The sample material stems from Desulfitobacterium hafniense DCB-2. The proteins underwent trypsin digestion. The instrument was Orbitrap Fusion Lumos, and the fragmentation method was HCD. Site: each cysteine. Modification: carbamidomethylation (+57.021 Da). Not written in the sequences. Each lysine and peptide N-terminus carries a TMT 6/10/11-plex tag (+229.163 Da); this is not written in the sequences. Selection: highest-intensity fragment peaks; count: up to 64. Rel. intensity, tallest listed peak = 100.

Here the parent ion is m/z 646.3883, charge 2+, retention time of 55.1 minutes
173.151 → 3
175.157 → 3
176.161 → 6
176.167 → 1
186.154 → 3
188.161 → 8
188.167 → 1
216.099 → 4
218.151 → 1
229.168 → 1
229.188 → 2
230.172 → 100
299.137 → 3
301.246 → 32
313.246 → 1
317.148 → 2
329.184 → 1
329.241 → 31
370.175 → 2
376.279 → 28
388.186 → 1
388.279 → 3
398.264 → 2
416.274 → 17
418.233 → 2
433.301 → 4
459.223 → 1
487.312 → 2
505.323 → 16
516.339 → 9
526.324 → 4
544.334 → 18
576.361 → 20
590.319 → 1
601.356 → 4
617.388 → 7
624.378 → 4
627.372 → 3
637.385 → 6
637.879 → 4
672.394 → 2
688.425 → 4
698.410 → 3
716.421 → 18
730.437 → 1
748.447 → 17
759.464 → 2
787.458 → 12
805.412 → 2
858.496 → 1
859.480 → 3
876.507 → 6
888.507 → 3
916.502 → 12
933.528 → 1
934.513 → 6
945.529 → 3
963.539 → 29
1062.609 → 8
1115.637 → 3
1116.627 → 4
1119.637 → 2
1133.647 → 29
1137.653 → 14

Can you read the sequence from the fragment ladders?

Since the precursor at m/z 646.3883 has charge 2+, its neutral mass is 1290.762 Da.

y-ion ladder, read starting at the C-terminus, from H2O plus a proton (19.018):
y1 376.279: +357.261 = K(+229.16)
y2 505.323: +129.044 = E
y3 576.361: +71.038 = A
y5 748.447: +172.086 = a gap that may be A + T (this step gives no order)
y6 876.507: +128.060 = Q
y7 963.539: +87.032 = S
Subtract the last y ion from the whole peptide (MH+): 328.23 = V with the terminal +229.16

Series: b; read from: N-terminus; start: a proton (1.007):
b1 329.241: +328.234 = V with the terminal +229.16
b2 416.274: +87.033 = S
b3 544.334: +128.060 = Q
b5 716.421: +172.087 = a gap that may be A + T (this step gives no order)
b6 787.458: +71.037 = A
b7 916.502: +129.044 = E
MH+ less water exceeds the last b ion by 357.26, corresponding to K(+229.16)

Reading, N- to C-terminus: VSQ[gap 172.087]AEK (unresolved stretches are given as masses).

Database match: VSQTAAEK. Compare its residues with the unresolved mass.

172.087 Da is TA, whose residues add up to 172.085.
Peptide mass: 1290.755 Da (calculated).

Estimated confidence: 99%
Identified fragments: 376.279 -> y1 | 505.323 -> y2 | 576.361 -> y3 | 748.447 -> y5 | 876.507 -> y6 | 963.539 -> y7 | 329.241 -> b1 | 416.274 -> b2 | 544.334 -> b3 | 716.421 -> b5 | 787.458 -> b6 | 916.502 -> b7 | 487.312 -> y2-18 | 730.437 -> y5-18 | 858.496 -> y6-18 | 859.480 -> y6-17 | 945.529 -> y7-18 | 398.264 -> b2-18 | 526.324 -> b3-18 | 627.372 -> b4-18 | 698.410 -> b5-18 | 301.246 -> a1 | 388.279 -> a2 | 516.339 -> a3 | 688.425 -> a5 | 759.464 -> a6 | 888.507 -> a7 | 637.385 -> p-18^2 | 637.879 -> p-17^2 | 216.099 -> int. SQ | 299.137 -> int. SQT-18 | 317.148 -> int. SQT | 388.186 -> int. SQTA | 230.172 -> cleaved tag